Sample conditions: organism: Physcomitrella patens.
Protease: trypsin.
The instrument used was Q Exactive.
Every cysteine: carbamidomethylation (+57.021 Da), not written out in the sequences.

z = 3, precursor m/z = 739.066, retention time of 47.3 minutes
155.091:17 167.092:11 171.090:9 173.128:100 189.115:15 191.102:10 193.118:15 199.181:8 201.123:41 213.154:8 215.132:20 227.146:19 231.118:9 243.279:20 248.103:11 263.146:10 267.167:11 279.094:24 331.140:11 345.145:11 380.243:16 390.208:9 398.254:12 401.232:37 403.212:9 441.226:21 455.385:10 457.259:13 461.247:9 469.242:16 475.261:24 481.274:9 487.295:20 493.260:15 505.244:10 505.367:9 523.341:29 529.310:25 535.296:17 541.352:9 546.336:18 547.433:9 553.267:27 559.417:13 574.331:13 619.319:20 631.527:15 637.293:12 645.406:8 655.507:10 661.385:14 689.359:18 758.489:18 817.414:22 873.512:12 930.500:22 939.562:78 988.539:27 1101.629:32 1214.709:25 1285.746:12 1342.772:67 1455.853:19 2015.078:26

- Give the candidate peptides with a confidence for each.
  SIAGSSGAEIGALLDDLVSGVKR
Confidence: 0.99
Lower-ranked matches: none in contention

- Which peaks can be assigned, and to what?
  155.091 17 ?
167.092 11 ?
171.090 9 ?
173.128 100 a2
189.115 15 ?
191.102 10 ?
193.118 15 ?
199.181 8 ?
201.123 41 b2
213.154 8 ?
215.132 20 ?
227.146 19 ?
231.118 9 ?
243.279 20 ?
248.103 11 ?
263.146 10 ?
267.167 11 ?
279.094 24 ?
331.140 11 ?
345.145 11 ?
380.243 16 ?
390.208 9 ?
398.254 12 ?
401.232 37 ?
403.212 9 ?
441.226 21 ?
455.385 10 ?
457.259 13 ?
461.247 9 ?
469.242 16 ?
475.261 24 ?
481.274 9 ?
487.295 20 ?
493.260 15 ?
505.244 10 ?
505.367 9 ?
523.341 29 ?
529.310 25 y5-NH3
535.296 17 ?
541.352 9 ?
546.336 18 y5
547.433 9 ?
553.267 27 ?
559.417 13 ?
574.331 13 ?
619.319 20 ?
631.527 15 ?
637.293 12 ?
645.406 8 y6
655.507 10 ?
661.385 14 ?
689.359 18 ?
758.489 18 y7
817.414 22 ?
873.512 12 y8
930.500 22 ?
939.562 78 ?
988.539 27 y9
1101.629 32 y10
1214.709 25 y11
1285.746 12 y12
1342.772 67 y13
1455.853 19 y14
2015.078 26 y21

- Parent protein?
  Uncharacterized protein (LOC112275727, A9TFZ2, Physcomitrium patens), residues 99 to 121.

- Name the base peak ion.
  The signal at m/z 173.128 is annotated a2: the first 2 residues (SI), charge 1+, minus CO.

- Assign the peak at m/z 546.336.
  The peak at m/z 546.336 is y5: the last 5 residues (SGVKR), charge 1+.